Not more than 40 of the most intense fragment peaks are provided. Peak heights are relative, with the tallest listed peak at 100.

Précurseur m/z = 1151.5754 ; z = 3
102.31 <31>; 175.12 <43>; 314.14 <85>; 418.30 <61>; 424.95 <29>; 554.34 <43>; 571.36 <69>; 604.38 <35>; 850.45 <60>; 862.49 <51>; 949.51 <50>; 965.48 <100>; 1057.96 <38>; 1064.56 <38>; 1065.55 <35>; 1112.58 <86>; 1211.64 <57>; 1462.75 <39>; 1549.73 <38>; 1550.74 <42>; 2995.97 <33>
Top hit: [TMTpro]-LWMDDVNEQNP[Oxidation]TDISYVYSGYAPLSVR
How sure: strong
Mods: a TMTpro tag on the N-terminus and oxidation on P11
Elemental formula: C148[13C]7H231N35[15N]2O50S
Calculated mass: 3451.6567 Da
Bond coverage: 11 of 26
Protein: Vacuolar protein sorting-associated protein 33A (Vps33a, Q9D2N9)
Protein positions: 474-500
Measured neutral mass: 3451.704 Da
Order not shown by the fragments: M3-D4, V6-N10, P11-Y16, G20-A22, P23-V26
Fragment annotation: 175.12 is y1 | 418.30 is b1 | 554.34 is y5-NH3 | 571.36 is y5 | 604.38 is b2 | 850.45 is b4 | 862.49 is y8 | 949.51 is y9 | 965.48 is b5 | 1112.58 is y10 | 1211.64 is y11 | 1549.73 is b10 | 1550.74 is b10 iso1

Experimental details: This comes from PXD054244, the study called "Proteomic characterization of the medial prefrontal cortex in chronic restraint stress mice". This sample is of Mus musculus origin. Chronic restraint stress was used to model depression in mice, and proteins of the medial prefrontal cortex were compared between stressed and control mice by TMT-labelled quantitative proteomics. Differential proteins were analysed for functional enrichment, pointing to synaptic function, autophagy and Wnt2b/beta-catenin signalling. Sample conditions: material: medial prefrontal cortex. Protease used: trypsin. The spectra were recorded on Orbitrap Fusion Lumos.